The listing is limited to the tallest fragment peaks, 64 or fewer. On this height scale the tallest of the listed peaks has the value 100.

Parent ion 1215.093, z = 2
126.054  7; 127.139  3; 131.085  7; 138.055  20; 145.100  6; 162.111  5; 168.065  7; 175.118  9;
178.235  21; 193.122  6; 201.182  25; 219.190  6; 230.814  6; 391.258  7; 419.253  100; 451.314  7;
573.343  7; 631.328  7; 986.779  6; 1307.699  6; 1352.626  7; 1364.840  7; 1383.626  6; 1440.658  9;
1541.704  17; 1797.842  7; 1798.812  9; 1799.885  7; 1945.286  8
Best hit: [+304.2054]-NPDGSITGPWC[+58.0055]YTTSPTLR as its M+1 isotope
Confidence: 60%
Next best: nothing close
Fragment assignments: [(175.118, "y1"), (573.343, "y5"), (1797.842, "y16"), (419.253, "b1"), (631.328, "b3"), (391.258, "a1")]

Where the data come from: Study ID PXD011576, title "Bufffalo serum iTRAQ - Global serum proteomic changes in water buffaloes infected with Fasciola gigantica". The sample was sourced from Bos taurus. Digestion enzyme: trypsin. Instrument: LTQ Orbitrap; fragmentation: HCD.